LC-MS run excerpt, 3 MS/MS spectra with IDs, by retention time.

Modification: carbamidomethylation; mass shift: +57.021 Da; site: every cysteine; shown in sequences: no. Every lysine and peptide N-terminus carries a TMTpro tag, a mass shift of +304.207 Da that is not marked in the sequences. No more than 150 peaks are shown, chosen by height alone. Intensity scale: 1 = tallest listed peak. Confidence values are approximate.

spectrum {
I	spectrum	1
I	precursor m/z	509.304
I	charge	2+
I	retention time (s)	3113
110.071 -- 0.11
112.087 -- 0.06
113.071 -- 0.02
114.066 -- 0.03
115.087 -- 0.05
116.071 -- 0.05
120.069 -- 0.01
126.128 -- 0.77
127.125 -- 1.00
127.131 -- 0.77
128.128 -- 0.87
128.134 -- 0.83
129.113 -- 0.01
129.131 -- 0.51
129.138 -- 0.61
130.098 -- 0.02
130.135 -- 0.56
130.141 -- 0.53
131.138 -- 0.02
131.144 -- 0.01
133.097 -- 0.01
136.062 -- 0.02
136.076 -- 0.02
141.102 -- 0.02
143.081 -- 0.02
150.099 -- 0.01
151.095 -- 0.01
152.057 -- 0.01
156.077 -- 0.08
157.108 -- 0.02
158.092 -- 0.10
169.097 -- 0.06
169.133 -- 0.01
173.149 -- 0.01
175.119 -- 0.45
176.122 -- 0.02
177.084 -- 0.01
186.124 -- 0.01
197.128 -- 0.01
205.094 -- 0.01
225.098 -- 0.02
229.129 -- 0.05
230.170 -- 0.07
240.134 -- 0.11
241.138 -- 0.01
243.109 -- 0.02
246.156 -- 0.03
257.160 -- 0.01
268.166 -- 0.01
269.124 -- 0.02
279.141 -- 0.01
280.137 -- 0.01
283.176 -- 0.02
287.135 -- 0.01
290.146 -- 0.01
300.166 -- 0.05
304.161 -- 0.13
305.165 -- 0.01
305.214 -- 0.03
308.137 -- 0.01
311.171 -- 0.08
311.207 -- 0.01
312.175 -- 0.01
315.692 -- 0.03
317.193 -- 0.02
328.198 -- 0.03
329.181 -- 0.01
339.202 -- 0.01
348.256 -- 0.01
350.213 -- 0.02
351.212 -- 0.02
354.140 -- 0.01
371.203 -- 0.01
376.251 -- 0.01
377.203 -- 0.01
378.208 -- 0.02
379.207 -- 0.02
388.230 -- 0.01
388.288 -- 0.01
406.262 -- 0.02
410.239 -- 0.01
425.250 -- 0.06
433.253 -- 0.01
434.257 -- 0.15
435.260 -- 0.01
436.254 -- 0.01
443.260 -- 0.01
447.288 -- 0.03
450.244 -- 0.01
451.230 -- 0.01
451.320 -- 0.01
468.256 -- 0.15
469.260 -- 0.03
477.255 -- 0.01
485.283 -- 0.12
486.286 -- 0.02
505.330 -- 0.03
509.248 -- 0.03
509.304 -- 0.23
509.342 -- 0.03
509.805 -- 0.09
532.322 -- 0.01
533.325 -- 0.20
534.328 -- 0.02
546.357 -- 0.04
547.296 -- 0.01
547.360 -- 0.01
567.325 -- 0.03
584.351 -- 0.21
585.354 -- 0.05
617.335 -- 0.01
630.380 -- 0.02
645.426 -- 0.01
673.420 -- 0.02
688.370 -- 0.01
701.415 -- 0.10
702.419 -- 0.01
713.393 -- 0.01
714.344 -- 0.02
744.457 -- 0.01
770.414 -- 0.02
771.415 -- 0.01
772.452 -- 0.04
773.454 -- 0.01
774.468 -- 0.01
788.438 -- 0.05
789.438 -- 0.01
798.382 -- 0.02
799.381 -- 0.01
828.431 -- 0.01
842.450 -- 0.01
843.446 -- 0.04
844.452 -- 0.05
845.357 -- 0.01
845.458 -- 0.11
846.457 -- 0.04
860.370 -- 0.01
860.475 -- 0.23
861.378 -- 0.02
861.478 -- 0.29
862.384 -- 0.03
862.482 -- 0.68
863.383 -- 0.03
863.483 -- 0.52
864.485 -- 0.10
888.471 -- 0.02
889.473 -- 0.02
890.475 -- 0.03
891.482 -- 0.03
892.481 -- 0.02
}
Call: EVPAAAR
Reliability: 99%
Bonds covered: 6 of 6; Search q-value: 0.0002
Identified fragments:
112.087 → imm. R-NH3
126.128 → tag reporter
127.125 → tag reporter
127.131 → tag reporter
128.128 → tag reporter
128.134 → tag reporter
129.113 → imm. R
129.131 → tag reporter
129.138 → tag reporter
130.135 → tag reporter
130.141 → tag reporter
131.138 → tag reporter
131.144 → tag reporter
157.108 → y1-H2O
158.092 → y1-NH3
175.119 → y1
176.122 → y1 13C
229.129 → y2-NH3
240.134 → int. PAA
241.138 → int. PAA 13C
246.156 → y2
268.166 → int. VPA
300.166 → y3-NH3
305.214 → cleaved tag
311.171 → int. PAAA
312.175 → int. PAAA 13C
317.193 → y3
339.202 → int. VPAA
371.203 → y4-NH3
388.230 → y4
406.262 → a1
434.257 → b1
435.260 → b1 13C
468.256 → y5-NH3
469.260 → y5-NH3 13C
485.283 → y5
486.286 → y5 13C
505.330 → a2
509.304 → parent^2+
509.805 → parent^2+ 13C
533.325 → b2
534.328 → b2 13C
567.325 → y6-NH3
584.351 → y6
585.354 → y6 13C
630.380 → b3
673.420 → a4
701.415 → b4
702.419 → b4 13C
744.457 → a5
772.452 → b5
773.454 → b5 13C

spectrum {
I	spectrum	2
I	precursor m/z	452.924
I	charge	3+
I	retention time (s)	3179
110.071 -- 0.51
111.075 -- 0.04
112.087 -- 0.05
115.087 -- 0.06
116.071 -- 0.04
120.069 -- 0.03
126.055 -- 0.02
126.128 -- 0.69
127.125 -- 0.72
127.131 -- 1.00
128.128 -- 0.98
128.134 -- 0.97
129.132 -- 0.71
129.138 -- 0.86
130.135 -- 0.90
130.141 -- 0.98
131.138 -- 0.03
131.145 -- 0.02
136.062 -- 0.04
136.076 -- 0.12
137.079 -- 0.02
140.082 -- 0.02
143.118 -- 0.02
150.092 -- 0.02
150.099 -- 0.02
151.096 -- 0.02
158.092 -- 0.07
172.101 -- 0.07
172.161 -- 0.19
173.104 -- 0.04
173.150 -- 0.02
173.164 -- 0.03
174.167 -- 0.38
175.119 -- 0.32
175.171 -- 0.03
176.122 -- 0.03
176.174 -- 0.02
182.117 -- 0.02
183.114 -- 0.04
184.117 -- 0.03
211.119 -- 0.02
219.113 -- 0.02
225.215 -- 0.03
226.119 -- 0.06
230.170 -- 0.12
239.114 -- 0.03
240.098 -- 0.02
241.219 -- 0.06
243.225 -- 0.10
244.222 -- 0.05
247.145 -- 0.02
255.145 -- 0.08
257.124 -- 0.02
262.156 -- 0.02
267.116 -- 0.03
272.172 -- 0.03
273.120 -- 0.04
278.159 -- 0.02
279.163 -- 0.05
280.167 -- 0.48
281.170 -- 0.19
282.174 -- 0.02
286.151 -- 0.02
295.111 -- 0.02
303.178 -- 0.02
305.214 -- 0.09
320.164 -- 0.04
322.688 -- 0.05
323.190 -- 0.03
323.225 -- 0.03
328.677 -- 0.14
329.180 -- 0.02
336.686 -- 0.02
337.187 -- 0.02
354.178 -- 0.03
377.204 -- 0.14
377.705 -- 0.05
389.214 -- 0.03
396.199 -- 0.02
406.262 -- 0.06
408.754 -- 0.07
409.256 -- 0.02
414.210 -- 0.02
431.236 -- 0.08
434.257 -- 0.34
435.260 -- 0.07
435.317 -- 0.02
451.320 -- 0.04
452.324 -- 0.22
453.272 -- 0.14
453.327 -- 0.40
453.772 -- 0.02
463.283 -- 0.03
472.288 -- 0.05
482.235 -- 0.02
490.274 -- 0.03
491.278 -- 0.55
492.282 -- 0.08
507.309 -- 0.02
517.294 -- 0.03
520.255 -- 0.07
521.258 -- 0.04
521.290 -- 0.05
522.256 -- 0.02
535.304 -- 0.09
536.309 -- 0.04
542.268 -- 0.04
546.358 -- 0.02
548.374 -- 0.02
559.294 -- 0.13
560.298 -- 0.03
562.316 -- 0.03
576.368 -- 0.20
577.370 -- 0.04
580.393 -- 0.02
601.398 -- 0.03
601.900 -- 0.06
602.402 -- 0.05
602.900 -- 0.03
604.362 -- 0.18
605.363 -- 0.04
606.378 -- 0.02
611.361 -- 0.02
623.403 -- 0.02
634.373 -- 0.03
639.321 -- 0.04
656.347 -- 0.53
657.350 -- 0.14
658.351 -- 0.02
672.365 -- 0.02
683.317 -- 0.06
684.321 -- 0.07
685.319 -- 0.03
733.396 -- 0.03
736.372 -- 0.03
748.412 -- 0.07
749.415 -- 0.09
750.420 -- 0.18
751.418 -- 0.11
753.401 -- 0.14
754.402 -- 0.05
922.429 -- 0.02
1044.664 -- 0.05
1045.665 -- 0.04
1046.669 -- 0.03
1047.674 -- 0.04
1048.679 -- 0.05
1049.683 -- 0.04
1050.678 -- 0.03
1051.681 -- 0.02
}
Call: EGIPPQQQR
Reliability: 99%
Bonds covered: 8 of 8; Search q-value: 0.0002
Identified fragments:
112.087 → imm. R-NH3
126.128 → tag reporter
127.125 → tag reporter
127.131 → tag reporter
128.128 → tag reporter
128.134 → tag reporter
129.132 → tag reporter
129.138 → tag reporter
130.135 → tag reporter
130.141 → tag reporter
131.138 → tag reporter
131.145 → tag reporter
158.092 → y1-NH3
175.119 → y1
176.122 → y1 13C
286.151 → y2-NH3
303.178 → y2
305.214 → cleaved tag
320.164 → y5-NH3^2+
328.677 → y5^2+
329.180 → y5^2+ 13C
354.178 → int. PQQ
377.204 → y6^2+
377.705 → y6^2+ 13C
406.262 → a1
414.210 → y3-NH3
431.236 → y3
434.257 → b1
435.260 → b1 13C
463.283 → a2
482.235 → int. PQQQ
491.278 → b2
492.282 → b2 13C
542.268 → y4-NH3
559.294 → y4
560.298 → y4 13C
576.368 → a3
577.370 → a3 13C
604.362 → b3
605.363 → b3 13C
639.321 → y5-NH3
656.347 → y5
657.350 → y5 13C
658.351 → y5 13C2
736.372 → y6-NH3
753.401 → y6
754.402 → y6 13C

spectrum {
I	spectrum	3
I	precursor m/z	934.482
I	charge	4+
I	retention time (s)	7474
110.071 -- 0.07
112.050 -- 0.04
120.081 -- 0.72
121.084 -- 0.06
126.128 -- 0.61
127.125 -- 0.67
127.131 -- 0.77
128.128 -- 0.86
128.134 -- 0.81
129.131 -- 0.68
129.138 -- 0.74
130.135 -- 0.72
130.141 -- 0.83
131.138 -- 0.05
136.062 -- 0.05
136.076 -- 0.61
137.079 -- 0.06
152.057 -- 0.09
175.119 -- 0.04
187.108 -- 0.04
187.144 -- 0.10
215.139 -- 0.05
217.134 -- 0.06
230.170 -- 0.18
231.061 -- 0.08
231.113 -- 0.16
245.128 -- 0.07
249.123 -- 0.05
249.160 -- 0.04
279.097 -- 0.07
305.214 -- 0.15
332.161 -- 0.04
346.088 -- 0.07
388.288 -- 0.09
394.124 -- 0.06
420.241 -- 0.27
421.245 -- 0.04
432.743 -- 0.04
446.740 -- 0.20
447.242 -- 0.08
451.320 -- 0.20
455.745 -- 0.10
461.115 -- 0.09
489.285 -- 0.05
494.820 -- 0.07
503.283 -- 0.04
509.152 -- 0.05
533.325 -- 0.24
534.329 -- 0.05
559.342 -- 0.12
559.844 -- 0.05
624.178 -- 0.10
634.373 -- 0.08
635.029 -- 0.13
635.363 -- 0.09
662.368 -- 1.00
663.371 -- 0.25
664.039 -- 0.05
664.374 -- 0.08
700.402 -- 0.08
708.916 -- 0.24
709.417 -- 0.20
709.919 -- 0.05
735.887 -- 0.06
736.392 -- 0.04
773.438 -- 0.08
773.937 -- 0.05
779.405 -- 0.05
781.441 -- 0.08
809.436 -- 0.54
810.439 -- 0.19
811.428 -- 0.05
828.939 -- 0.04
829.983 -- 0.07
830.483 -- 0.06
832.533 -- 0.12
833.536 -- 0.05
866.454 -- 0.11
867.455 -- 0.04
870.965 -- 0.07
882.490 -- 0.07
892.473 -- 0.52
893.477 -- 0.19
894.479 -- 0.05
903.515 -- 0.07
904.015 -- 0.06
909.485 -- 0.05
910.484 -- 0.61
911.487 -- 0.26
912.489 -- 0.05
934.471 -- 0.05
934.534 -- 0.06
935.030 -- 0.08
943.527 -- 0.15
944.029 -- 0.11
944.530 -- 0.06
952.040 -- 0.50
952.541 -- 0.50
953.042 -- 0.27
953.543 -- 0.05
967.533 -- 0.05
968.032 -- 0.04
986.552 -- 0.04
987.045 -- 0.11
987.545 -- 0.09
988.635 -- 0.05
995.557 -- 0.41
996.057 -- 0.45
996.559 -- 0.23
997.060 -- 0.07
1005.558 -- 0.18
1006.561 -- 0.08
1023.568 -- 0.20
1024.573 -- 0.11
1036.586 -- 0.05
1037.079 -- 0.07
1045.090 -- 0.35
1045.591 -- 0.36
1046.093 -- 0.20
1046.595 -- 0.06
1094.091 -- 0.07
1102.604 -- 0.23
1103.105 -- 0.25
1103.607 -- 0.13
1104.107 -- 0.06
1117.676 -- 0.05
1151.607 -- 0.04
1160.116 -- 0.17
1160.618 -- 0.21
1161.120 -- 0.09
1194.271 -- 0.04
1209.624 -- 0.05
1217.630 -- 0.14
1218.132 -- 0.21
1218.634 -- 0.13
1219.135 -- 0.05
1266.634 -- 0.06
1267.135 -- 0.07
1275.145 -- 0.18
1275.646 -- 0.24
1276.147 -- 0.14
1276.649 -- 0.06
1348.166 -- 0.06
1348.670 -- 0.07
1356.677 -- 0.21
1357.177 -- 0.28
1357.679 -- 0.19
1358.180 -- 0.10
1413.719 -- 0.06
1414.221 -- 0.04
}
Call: DLEFTIYDDDDVSPFLEGLEERPQRK
Reliability: 99%
Bonds covered: 21 of 25; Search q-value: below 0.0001
Identified fragments:
120.081 → imm. F
121.084 → imm. F 13C
126.128 → tag reporter
127.125 → tag reporter
127.131 → tag reporter
128.128 → tag reporter
128.134 → tag reporter
129.131 → tag reporter
129.138 → tag reporter
130.135 → tag reporter
130.141 → tag reporter
131.138 → tag reporter
136.076 → imm. Y
137.079 → imm. Y 13C
187.108 → int. VS
187.144 → int. TI-CO
215.139 → int. TI
217.134 → int. PF-CO
231.061 → int. DD
231.113 → int. FT-H2O
245.128 → int. PF
249.123 → int. FT
279.097 → int. YD
305.214 → cleaved tag
332.161 → int. SPF
346.088 → int. DDD
394.124 → int. YDD
420.241 → b1
421.245 → b1 13C
451.320 → y1
461.115 → int. DDDD
494.820 → y5^2+
509.152 → int. YDDD
533.325 → b2
534.329 → b2 13C
559.342 → y6^2+
559.844 → y6^2+ 13C
634.373 → a3
635.029 → y13^3+
635.363 → y13^3+ 13C
662.368 → b3
663.371 → b3 13C
664.039 → y14^3+
664.374 → y14^3+ 13C
700.402 → y9-NH3^2+
708.916 → y9^2+
709.417 → y9^2+ 13C
709.919 → y9^2+ 13C2
773.438 → y10^2+
773.937 → y10^2+ 13C
781.441 → a4
809.436 → b4
810.439 → b4 13C
829.983 → y11^2+
830.483 → y11^2+ 13C
832.533 → y4
833.536 → y4 13C
882.490 → a5
892.473 → b5-H2O
893.477 → b5-H2O 13C
894.479 → b5-H2O 13C2
903.515 → y12^2+
904.015 → y12^2+ 13C
910.484 → b5
911.487 → b5 13C
912.489 → b5 13C2
943.527 → y13-NH3^2+
944.029 → y13-NH3^2+ 13C
944.530 → y13-NH3^2+ 13C2
952.040 → y13^2+
952.541 → y13^2+ 13C
953.042 → y13^2+ 13C2
953.543 → y13^2+ 13C3
986.552 → y14-H2O^2+
987.045 → y14-NH3^2+
987.545 → y14-NH3^2+ 13C
988.635 → y5
995.557 → y14^2+
996.057 → y14^2+ 13C
996.559 → y14^2+ 13C2
997.060 → y14^2+ 13C3
1005.558 → b6-H2O
1006.561 → b6-H2O 13C
1023.568 → b6
1024.573 → b6 13C
1036.586 → y15-NH3^2+
1037.079 → y15-NH3^2+ 13C
1045.090 → y15^2+
1045.591 → y15^2+ 13C
1046.093 → y15^2+ 13C2
1046.595 → y15^2+ 13C3
1094.091 → y16-NH3^2+
1102.604 → y16^2+
1103.105 → y16^2+ 13C
1103.607 → y16^2+ 13C2
1104.107 → y16^2+ 13C3
1117.676 → y6
1151.607 → y17-NH3^2+
1160.116 → y17^2+
1160.618 → y17^2+ 13C
1161.120 → y17^2+ 13C2
1217.630 → y18^2+
1218.132 → y18^2+ 13C
1218.634 → y18^2+ 13C2
1219.135 → y18^2+ 13C3
1266.634 → y19-NH3^2+
1267.135 → y19-NH3^2+ 13C
1275.145 → y19^2+
1275.646 → y19^2+ 13C
1276.147 → y19^2+ 13C2
1276.649 → y19^2+ 13C3
1348.166 → y20-NH3^2+
1348.670 → y20-NH3^2+ 13C
1356.677 → y20^2+
1357.177 → y20^2+ 13C
1357.679 → y20^2+ 13C2
1358.180 → y20^2+ 13C3

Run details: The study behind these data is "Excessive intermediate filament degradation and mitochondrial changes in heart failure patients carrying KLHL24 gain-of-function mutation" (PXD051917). Sample from Homo sapiens. The study asks how a gain-of-function mutation in the ubiquitin ligase adaptor KLHL24 causes heart failure. It compares patient-derived induced pluripotent stem cell cardiomyocytes carrying the mutation with gene-repaired isogenic controls by TMT proteomics, and patient left ventricle tissue with control tissue by label-free proteomics. Cardiomyocytes were lysed in SDS, reduced, alkylated, digested with trypsin, labelled with TMTpro, pooled and split into 20 high-pH fractions. FFPE heart tissue was digested label-free. Both were run on nanoLC C18 with Orbitrap Exploris 480 DDA. Proteins were proteolysed with trypsin. Recorded with HCD fragmentation (instrument: Orbitrap Exploris 480).